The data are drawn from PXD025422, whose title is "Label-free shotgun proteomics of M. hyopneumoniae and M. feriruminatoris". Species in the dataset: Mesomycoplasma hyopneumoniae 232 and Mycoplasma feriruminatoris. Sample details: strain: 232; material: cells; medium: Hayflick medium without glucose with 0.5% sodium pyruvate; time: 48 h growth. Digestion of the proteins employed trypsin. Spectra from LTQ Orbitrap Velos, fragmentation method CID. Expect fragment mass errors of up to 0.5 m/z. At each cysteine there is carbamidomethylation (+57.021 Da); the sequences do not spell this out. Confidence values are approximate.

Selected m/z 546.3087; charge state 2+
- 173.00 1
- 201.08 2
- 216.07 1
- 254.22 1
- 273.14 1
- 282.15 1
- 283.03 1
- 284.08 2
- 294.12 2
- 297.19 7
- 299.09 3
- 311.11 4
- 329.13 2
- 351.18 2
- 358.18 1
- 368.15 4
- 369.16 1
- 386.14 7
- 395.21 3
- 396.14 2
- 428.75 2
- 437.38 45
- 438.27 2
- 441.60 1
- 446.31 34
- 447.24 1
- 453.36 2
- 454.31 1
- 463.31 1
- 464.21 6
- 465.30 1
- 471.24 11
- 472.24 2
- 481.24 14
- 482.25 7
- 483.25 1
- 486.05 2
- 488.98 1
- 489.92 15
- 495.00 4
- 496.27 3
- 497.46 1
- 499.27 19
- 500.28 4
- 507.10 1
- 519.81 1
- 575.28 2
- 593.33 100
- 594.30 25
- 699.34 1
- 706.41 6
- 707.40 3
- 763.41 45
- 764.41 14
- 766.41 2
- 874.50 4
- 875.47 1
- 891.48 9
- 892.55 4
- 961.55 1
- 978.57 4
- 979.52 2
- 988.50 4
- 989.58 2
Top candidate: LSQGIPTTFK [99%]
Modifications: none
Formula: C50H82N12O15
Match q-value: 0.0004
Source protein: P60-like lipoprotein (mhp364, Q600U0)
Neutral mass: 1090.603 Da
Order taken from the database: F9-K10
Fragment matches: 201.08: b2, 294.12: y2, 297.19: y5²⁺, 311.11: b3-H2O, 368.15: b4-H2O, 386.14: b4, 395.21: y3, 437.38: y8-H2O²⁺, 446.31: y8²⁺, 471.24: a5, 481.24: b5-H2O, 489.92: y9²⁺, 496.27: y4, 497.46: y4 13C, 499.27: b5, 500.28: b5 13C, 575.28: y5-H2O, 593.33: y5, 594.30: y5 13C, 706.41: y6, 707.40: y6 13C, 763.41: y7, 764.41: y7 13C, 874.50: y8-NH3, 875.47: y8-NH3 13C, 891.48: y8, 892.55: y8 13C, 978.57: y9, 979.52: y9 13C